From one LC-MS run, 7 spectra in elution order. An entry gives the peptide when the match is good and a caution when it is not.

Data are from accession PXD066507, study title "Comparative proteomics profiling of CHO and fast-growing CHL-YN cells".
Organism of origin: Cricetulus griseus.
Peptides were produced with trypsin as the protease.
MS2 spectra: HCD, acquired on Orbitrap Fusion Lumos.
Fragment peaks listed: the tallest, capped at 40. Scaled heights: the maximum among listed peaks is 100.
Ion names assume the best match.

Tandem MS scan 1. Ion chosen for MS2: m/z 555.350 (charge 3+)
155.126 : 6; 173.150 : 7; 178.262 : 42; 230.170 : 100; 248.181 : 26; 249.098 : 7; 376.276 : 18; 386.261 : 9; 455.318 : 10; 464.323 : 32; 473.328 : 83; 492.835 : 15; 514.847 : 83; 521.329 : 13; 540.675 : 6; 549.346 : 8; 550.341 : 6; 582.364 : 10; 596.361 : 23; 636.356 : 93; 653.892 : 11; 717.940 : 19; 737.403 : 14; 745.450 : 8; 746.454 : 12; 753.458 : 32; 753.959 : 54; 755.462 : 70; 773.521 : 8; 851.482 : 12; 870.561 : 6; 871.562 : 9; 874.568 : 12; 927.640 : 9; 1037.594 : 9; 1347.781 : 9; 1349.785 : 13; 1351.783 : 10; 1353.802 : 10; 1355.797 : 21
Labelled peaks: 376.276 -> y1, 473.328 -> y2, 927.640 -> y4, 464.323 -> y4++, 514.847 -> y5++, 653.892 -> y7++, 521.329 -> b2, 636.356 -> b3, 737.403 -> b4, 596.361 -> b6++, 455.318 -> y2-H2O, 549.346 -> precursor-H2O+++, 230.170 -> cleaved tag
Peptide candidates:
#1 K(tmt)YDTPK(tmt)PK(tmt) | 80%
#2 (tmt)-KYDTPK(tmt)PK(tmt) | 10%
The site of the modification is ambiguous.
Neutral mass: 1663.028 Da

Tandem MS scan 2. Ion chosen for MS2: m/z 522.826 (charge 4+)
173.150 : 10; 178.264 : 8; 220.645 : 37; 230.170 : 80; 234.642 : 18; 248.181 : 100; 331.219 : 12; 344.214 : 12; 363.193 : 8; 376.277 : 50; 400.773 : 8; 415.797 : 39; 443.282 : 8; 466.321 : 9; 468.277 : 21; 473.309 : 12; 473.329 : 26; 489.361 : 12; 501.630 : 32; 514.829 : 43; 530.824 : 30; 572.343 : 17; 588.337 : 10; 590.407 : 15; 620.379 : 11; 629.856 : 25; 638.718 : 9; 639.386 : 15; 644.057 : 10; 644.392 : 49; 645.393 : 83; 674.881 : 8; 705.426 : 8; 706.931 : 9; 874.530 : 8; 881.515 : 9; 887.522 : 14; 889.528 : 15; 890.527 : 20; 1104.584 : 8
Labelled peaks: 376.277 -> y1, 473.329 -> y2, 415.797 -> y3++, 473.309 -> y4++, 530.824 -> y5++, 588.337 -> y6++, 344.214 -> b1, 443.282 -> b2, 400.773 -> b3++, 514.829 -> b5++, 572.343 -> b6++, 629.856 -> b7++, 230.170 -> cleaved tag
Peptide candidates:
#1 (tmt)-NVK(tmt)LN(deam)DDK(tmt)PK(tmt) | 99%
Calculated mass: 2087.2762 Da
Neutral mass: 2087.275 Da
Residues the ladder does not order: none

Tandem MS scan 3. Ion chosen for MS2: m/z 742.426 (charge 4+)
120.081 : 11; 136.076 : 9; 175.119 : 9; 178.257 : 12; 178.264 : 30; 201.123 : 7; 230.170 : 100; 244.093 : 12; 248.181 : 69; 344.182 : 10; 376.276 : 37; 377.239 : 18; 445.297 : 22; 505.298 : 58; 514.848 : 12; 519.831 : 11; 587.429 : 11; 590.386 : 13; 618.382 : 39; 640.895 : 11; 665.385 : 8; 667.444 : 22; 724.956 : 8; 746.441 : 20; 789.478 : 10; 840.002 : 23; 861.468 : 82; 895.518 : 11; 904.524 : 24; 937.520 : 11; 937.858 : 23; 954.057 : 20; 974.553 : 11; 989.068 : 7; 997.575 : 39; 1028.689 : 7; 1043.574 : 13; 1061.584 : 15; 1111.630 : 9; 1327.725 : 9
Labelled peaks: 376.276 -> y1, 505.298 -> b3, 618.382 -> b4, 746.441 -> b5, 590.386 -> a4, 120.081 -> immonium F, 136.076 -> immonium Y, 230.170 -> cleaved tag
Peptide candidates:
#1 (tmt)-AFGLQPK(tmt)DPNGK(tmt)C(cam)DPYIK(tmt) via the M+2 peak | 50%
#2 (tmt)-AFGLQPK(tmt)DPN(deam)GK(tmt)C(cam)DPYIK(tmt) via the M+1 peak | 25%
#3 another sequence or form | 25%
The extra dalton could be deamidation or an isotope peak.
Neutral mass: 2965.675 Da (M+2 peak)

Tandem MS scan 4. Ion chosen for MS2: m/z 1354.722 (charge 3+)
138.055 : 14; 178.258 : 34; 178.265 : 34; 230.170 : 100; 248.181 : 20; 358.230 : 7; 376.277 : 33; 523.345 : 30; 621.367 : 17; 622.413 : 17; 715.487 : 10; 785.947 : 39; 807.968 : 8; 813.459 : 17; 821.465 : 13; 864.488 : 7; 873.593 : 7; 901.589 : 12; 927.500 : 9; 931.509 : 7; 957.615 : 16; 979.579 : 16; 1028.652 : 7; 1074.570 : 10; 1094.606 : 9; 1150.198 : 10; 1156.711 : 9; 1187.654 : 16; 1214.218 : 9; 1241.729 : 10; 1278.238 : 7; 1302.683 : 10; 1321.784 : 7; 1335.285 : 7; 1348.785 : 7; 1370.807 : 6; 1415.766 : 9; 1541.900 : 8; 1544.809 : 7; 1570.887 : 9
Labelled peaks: 813.459 -> y8, 927.500 -> y9, 1074.570 -> y10, 1187.654 -> y11, 1302.683 -> y12, 1415.766 -> y13, 1544.809 -> y14, 901.589 -> b4, 1241.729 -> b7, 621.367 -> b7++, 1570.887 -> b10, 785.947 -> b10++, 821.465 -> b11++, 931.509 -> b13++, 873.593 -> a4, 230.170 -> cleaved tag
Peptide candidates:
#1 (tmt)-LNSK(tmt)PQDLTDAYGPPSNFLEIDIFNPQTVGVGR via the M+1 peak | 90%
Calculated mass: 4060.1311 Da
Neutral mass: 4061.144 Da (M+1 peak)
Residues the ladder does not order: L1-K4, P5-D7, L8-D10, Y12-G13, P14-L19, P26-R33

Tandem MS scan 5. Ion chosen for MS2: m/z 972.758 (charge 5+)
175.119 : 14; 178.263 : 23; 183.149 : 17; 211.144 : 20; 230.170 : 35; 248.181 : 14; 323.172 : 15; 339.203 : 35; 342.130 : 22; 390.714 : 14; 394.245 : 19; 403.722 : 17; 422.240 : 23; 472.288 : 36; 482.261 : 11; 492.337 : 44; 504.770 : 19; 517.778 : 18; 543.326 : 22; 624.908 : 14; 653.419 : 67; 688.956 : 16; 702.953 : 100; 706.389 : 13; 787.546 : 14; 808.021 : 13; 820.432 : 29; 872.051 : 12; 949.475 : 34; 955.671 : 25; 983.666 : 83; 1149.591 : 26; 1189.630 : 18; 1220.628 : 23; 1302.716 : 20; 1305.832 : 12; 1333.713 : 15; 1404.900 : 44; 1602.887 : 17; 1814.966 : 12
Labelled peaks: 175.119 -> y1, 472.288 -> y4, 543.326 -> y5, 706.389 -> y6, 820.432 -> y7, 949.475 -> y8, 1149.591 -> y10, 1220.628 -> y11, 1333.713 -> y12, 1602.887 -> y15, 1814.966 -> y17, 787.546 -> b3, 983.666 -> b5, 492.337 -> b5++, 624.908 -> b8++, 1305.832 -> b9, 653.419 -> b9++, 1404.900 -> b10, 702.953 -> b10++, 808.021 -> b12++, 872.051 -> b13++, 955.671 -> a5, 183.149 -> PL-CO internal, 211.144 -> PL internal, 323.172 -> PPAG internal, 339.203 -> PLQ internal, 342.130 -> PED internal, 422.240 -> PPAGV internal, 482.261 -> PN(deam)GLV internal, 230.170 -> cleaved tag
Peptide candidates:
#1 (tmt)-VK(tmt)TPVPPAGVPLQPEDLEFTK(tmt)LPN(deam)GLVIASLENYAPLSR via the M+1 peak | 90%
Calculated mass: 4857.7504 Da
Neutral mass: 4858.754 Da (M+1 peak)
Residues the ladder does not order: V1-T3, P4-V5, P6-A8, P11-L12, P14-L22, P23-N24, G25-V27, S30-L31, P36-S38

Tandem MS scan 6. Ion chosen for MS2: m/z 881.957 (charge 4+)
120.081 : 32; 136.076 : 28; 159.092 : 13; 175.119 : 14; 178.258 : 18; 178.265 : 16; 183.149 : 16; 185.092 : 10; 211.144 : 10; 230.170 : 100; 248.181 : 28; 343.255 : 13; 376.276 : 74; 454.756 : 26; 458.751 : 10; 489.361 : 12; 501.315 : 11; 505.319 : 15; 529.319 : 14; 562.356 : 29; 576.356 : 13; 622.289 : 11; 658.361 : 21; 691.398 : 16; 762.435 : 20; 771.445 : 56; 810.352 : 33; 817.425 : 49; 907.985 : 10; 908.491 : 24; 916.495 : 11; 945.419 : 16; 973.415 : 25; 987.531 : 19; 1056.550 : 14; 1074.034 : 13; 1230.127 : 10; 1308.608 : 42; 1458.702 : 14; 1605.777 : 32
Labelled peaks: 376.276 -> y1, 562.356 -> y2, 691.398 -> y3, 762.435 -> y4, 622.289 -> b3, 810.352 -> b5, 973.415 -> b6, 945.419 -> a6, 120.081 -> immonium F, 136.076 -> immonium Y, 159.092 -> immonium W, 230.170 -> cleaved tag
Peptide candidates:
#1 (tmt)-MTC(cam)MGYPGTTLDK(tmt)IELDAGTFAEWK(tmt) via the M+2 peak | 90%
Calculated mass: 3521.7853 Da
Neutral mass: 3523.799 Da (M+2 peak)
Residues the ladder does not order: M1-C3, M4-G5, P7-F21

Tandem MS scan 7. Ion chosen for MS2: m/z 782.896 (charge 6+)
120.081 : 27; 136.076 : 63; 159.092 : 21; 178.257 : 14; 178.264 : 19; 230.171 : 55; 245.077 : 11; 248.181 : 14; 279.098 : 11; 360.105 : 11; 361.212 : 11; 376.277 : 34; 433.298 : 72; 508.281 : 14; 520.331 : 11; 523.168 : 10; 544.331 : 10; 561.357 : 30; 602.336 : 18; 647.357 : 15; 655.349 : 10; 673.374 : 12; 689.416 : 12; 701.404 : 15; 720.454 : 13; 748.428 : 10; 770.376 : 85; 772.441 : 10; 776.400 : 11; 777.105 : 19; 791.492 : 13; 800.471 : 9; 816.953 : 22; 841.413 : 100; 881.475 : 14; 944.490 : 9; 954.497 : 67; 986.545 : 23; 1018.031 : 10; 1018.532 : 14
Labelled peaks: 376.277 -> y1, 433.298 -> y2, 561.357 -> y3, 689.416 -> y4, 986.545 -> y7, 816.953 -> y11++, 881.475 -> y12++, 1018.031 -> y14++, 361.212 -> b1, 508.281 -> b2, 655.349 -> b3, 770.376 -> b4, 841.413 -> b5, 954.497 -> b6, 544.331 -> y3-NH3, 245.077 -> DE internal, 279.098 -> YD internal, 360.105 -> DED internal, 523.168 -> YDED internal, 602.336 -> K(tmt)ED internal, 647.357 -> SSK(tmt)D internal, 673.374 -> K(tmt)EDA internal, 701.404 -> VK(tmt)ED internal, 120.081 -> immonium F, 136.076 -> immonium Y, 159.092 -> immonium W, 230.171 -> cleaved tag, 1018.532 -> y14++ isotope
Peptide candidates:
#1 (tmt)-MFFDALYDEDVVK(tmt)EDAFYSWESSK(tmt)DPAEQQGK(tmt) via the M+1 peak | 90%
Calculated mass: 4690.3237 Da
Neutral mass: 4691.332 Da (M+1 peak)
Residues the ladder does not order: Y7-Y18, S19-W20, S22-D25, P26-E28